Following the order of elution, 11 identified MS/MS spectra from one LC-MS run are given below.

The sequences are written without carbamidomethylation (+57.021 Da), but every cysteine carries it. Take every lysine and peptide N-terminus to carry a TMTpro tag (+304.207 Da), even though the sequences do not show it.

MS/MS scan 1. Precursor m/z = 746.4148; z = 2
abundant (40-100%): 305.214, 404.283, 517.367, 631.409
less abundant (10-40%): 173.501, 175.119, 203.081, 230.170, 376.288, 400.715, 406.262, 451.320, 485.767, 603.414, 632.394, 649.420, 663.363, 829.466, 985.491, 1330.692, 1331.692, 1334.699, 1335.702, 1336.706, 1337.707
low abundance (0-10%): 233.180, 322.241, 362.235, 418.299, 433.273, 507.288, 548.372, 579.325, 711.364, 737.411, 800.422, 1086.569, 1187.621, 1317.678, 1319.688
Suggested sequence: TAGEHLGVTFR
Estimated probability: 90%
PTMs: only the fixed ones
Calculated monoisotopic mass: 1490.8166 Da
Bond coverage: 6 of 10
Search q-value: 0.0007
Assignments: y1 = 175.119; cleaved tag = 305.214; b5++ = 400.715; b1 = 406.262; b7++ = 485.767; y5 = 579.325; b4 = 663.363; parent-H2O++ = 737.411; b5 = 800.422; y7 = 829.466; y10 = 1086.569

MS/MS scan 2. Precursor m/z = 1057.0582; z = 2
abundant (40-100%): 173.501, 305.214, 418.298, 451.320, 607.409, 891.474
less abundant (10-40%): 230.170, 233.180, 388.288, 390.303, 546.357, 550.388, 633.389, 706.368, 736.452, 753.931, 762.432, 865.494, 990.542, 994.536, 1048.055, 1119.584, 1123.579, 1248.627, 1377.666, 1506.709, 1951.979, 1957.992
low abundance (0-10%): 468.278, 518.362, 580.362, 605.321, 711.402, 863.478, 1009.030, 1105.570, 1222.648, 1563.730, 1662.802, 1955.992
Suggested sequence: LQSEEVEEEEGVK
Estimated probability: 99%
PTMs: only the fixed ones
Calculated monoisotopic mass: 2112.1083 Da
Bond coverage: 12 of 12
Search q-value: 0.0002
Assignments: cleaved tag = 305.214; a1 = 390.303; b1 = 418.298; y1 = 451.320; a2 = 518.362; b2 = 546.357; y2 = 550.388; y3 = 607.409; b3 = 633.389; y4 = 736.452; b4 = 762.432; a5 = 863.478; y5 = 865.494; b5 = 891.474; b6 = 990.542; y6 = 994.536; parent-H2O++ = 1048.055; y7-H2O = 1105.570; b7 = 1119.584; y7 = 1123.579; y8 = 1222.648; b8 = 1248.627; b9 = 1377.666; b10 = 1506.709; b11 = 1563.730; b12 = 1662.802

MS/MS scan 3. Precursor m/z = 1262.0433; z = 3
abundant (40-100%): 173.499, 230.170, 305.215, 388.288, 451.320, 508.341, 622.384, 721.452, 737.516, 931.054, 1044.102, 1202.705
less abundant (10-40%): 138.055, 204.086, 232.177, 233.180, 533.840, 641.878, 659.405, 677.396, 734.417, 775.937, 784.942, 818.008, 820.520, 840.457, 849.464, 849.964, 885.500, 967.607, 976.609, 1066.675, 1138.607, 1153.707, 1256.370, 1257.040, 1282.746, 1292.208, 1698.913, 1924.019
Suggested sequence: KTEVSEANTEPEPEKPEGVVVNGK
Estimated probability: 99%
PTMs: only the fixed ones
Calculated monoisotopic mass: 3783.1048 Da
Bond coverage: 18 of 23
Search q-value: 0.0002
Assignments: cleaved tag = 305.215; y1 = 451.320; y2 = 508.341; b4++ = 533.840; y3 = 622.384; b6++ = 641.878; internal PEK = 659.405; b7++ = 677.396; y4 = 721.452; b8++ = 734.417; b1 = 737.516; b9-H2O++ = 775.937; b9++ = 784.942; y10++ = 818.008; y5 = 820.520; b10-H2O++ = 840.457; b10++ = 849.464; b10++ 13C = 849.964; internal PEPEK = 885.500; y12++ = 931.054; b3 = 967.607; y7 = 976.609; y14++ = 1044.102; b4 = 1066.675; b5 = 1153.707; y9 = 1202.705; parent-NH3+++ = 1256.370; b6 = 1282.746; b12 = 1924.019

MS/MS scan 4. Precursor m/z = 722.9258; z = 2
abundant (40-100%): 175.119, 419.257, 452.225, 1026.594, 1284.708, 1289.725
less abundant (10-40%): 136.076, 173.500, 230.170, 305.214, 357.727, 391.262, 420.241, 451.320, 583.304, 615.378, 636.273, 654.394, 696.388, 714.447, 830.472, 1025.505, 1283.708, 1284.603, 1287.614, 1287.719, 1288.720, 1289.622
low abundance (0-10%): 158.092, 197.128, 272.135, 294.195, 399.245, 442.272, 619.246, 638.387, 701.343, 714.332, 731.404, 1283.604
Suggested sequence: NPVVTQLVDR
Estimated probability: 90%
PTMs: only the fixed ones
Calculated monoisotopic mass: 1443.8370 Da
Bond coverage: 4 of 9
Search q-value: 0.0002
Assignments: y1-NH3 = 158.092; y1 = 175.119; y2-H2O = 272.135; cleaved tag = 305.214; a1 = 391.262; b1 = 419.257; b3 = 615.378; internal PVVTQL = 638.387; b4 = 714.447; y6 = 731.404; y7 = 830.472; y9 = 1026.594

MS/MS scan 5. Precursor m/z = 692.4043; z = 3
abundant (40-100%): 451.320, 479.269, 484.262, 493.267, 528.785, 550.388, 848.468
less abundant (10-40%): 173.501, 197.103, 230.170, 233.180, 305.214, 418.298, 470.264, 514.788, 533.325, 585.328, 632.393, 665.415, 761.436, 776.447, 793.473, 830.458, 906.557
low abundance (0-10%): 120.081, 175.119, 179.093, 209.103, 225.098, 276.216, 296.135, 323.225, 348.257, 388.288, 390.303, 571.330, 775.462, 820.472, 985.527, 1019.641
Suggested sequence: LDVESHAIIQDVK
Estimated probability: 99%
PTMs: only the fixed ones
Calculated monoisotopic mass: 2074.1920 Da
Bond coverage: 12 of 12
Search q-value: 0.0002
Assignments: internal SH-CO = 197.103; internal HA = 209.103; internal SH = 225.098; internal SHA = 296.135; cleaved tag = 305.214; a1 = 390.303; b1 = 418.298; y1 = 451.320; internal IIQD = 470.264; b6-H2O++ = 484.262; b6++ = 493.267; b7++ = 528.785; b2 = 533.325; y2 = 550.388; b8++ = 585.328; b3 = 632.393; y3 = 665.415; b4 = 761.436; y4-H2O = 775.462; y4-NH3 = 776.447; y4 = 793.473; a5 = 820.472; b5-H2O = 830.458; b5 = 848.468; y5 = 906.557; b6 = 985.527; y6 = 1019.641

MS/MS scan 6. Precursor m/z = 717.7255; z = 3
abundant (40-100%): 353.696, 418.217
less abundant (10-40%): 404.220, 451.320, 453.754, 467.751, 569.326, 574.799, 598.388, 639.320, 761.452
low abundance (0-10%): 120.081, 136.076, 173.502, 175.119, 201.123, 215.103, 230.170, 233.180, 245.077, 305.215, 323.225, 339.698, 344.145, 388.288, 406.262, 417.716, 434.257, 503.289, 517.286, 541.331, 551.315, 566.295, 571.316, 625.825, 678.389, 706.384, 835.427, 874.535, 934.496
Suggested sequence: TYHEVVDEIYFK
Estimated probability: 99%
PTMs: only the fixed ones
Calculated monoisotopic mass: 2150.1545 Da
Bond coverage: 11 of 11
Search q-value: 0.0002
Assignments: Imm-F = 120.081; Imm-Y = 136.076; internal VD = 215.103; internal DE = 245.077; cleaved tag = 305.215; internal VDE = 344.145; b3++ = 353.696; b1 = 406.262; b4++ = 418.217; y1 = 451.320; b5++ = 467.751; b6++ = 517.286; a2 = 541.331; b2-H2O = 551.315; b2 = 569.326; b7++ = 574.799; y2 = 598.388; b8++ = 639.320; a3 = 678.389; b3 = 706.384; y3 = 761.452; b4 = 835.427; y4 = 874.535; b5 = 934.496

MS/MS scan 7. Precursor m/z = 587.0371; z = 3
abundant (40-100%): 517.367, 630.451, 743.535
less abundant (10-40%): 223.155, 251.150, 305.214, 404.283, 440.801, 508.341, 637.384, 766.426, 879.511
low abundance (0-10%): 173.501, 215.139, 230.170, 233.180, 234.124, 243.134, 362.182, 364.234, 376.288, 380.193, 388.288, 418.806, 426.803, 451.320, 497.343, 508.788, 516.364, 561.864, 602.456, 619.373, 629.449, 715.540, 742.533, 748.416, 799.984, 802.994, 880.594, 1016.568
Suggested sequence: VLLLHLEEGK
Estimated probability: 99%
PTMs: only the fixed ones
Calculated monoisotopic mass: 1758.0901 Da
Bond coverage: 9 of 9
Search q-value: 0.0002
Assignments: internal LE-CO = 215.139; internal LH-CO = 223.155; internal LE = 243.134; internal LH = 251.150; cleaved tag = 305.214; internal HLE-H2O = 362.182; internal LLH = 364.234; a1 = 376.288; internal HLE = 380.193; b1 = 404.283; b5++ = 440.801; y1 = 451.320; b6++ = 497.343; y2 = 508.341; y6++ = 508.788; b2 = 517.367; b7++ = 561.864; a3 = 602.456; y3-H2O = 619.373; b3 = 630.451; y3 = 637.384; a4 = 715.540; b4 = 743.535; y4-H2O = 748.416; y4 = 766.426; y5 = 879.511; b5 = 880.594; y6 = 1016.568

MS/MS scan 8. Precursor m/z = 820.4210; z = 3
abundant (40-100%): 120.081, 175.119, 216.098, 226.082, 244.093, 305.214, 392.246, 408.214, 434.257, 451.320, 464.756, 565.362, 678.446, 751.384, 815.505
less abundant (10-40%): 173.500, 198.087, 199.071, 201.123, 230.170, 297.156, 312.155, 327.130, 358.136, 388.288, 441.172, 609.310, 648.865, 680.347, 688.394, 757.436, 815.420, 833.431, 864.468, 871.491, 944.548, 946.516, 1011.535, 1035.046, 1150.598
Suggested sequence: EPSQSLLEEMFLAAPEAHR
Estimated probability: 99%
PTMs: only the fixed ones
Calculated monoisotopic mass: 2458.2487 Da
Bond coverage: 9 of 18
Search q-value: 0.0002
Assignments: Imm-F = 120.081; y1 = 175.119; cleaved tag = 305.214; b1 = 434.257; y5 = 609.310; y6 = 680.347; y7 = 751.384; b5-H2O = 815.420; b5 = 833.431; y8 = 864.468; b6 = 946.516; y9 = 1011.535

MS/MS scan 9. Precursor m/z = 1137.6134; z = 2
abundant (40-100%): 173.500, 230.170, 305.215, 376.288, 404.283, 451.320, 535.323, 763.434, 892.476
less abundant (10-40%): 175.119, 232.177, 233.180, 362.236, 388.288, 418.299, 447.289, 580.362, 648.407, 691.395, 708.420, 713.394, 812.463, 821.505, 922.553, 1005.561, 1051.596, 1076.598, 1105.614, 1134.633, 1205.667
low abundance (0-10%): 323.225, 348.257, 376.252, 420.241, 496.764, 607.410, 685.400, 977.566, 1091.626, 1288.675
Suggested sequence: VMLDELAM(ox)ETLQEK
Estimated probability: 99%
PTMs: oxidation on M8
Calculated monoisotopic mass: 2273.2144 Da
Bond coverage: 13 of 13
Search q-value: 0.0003
Assignments: cleaved tag = 305.215; a1 = 376.288; b1 = 404.283; y1 = 451.320; b2 = 535.323; y2 = 580.362; b3 = 648.407; y3-NH3 = 691.395; y3 = 708.420; b4 = 763.434; y4 = 821.505; b5 = 892.476; y5 = 922.553; a6 = 977.566; b6 = 1005.561; y6 = 1051.596; b7 = 1076.598; parent-CH4SO++ = 1105.614; y7-CH4SO = 1134.633; y8-CH4SO = 1205.667; b9-CH4SO = 1288.675

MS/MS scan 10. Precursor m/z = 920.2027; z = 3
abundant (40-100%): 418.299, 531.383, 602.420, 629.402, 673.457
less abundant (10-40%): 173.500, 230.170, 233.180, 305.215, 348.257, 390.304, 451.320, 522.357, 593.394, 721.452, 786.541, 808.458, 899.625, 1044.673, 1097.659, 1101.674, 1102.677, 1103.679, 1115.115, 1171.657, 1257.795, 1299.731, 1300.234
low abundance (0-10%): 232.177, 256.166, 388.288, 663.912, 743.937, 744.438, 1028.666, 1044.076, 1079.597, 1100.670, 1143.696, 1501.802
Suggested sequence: LLAALLEDEGGNGRPLLQAAK isolated at M+1
Estimated probability: 90%
PTMs: only the fixed ones
Calculated monoisotopic mass: 2756.6046 Da
Bond coverage: 14 of 20
Assignments: internal LAA = 256.166; cleaved tag = 305.215; a1 = 390.304; b1 = 418.299; y1 = 451.320; y2 = 522.357; b2 = 531.383; y3 = 593.394; b3 = 602.420; y9++ = 629.402; b4 = 673.457; y4 = 721.452; b5 = 786.541; b6 = 899.625; b7 = 1028.666; y7 = 1044.673; b8 = 1143.696; y9 = 1257.795

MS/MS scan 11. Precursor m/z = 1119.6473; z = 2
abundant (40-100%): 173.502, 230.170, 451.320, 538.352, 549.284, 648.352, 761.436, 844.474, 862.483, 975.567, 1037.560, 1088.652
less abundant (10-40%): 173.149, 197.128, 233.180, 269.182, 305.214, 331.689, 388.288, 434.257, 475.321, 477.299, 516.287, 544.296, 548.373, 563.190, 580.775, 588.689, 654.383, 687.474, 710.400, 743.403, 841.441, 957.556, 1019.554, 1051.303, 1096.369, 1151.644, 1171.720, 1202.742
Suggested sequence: EDVLTLLLPVMGDSK
Estimated probability: 99%
PTMs: only the fixed ones
Calculated monoisotopic mass: 2237.2838 Da
Bond coverage: 12 of 14
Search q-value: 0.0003
Assignments: internal PV = 197.128; cleaved tag = 305.214; b1 = 434.257; y1 = 451.320; y2 = 538.352; b2 = 549.284; b3 = 648.352; y4 = 710.400; b4 = 761.436; y5 = 841.441; b5-H2O = 844.474; b5 = 862.483; b6-H2O = 957.556; b6 = 975.567; y7-H2O = 1019.554; y7 = 1037.560; b7 = 1088.652

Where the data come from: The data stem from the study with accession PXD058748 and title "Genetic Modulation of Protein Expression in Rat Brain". The sample was taken from Rattus norvegicus. Experimental condition: material: whole brain. The protein sample was treated with trypsin for digestion. Acquisition: HCD on Orbitrap Fusion.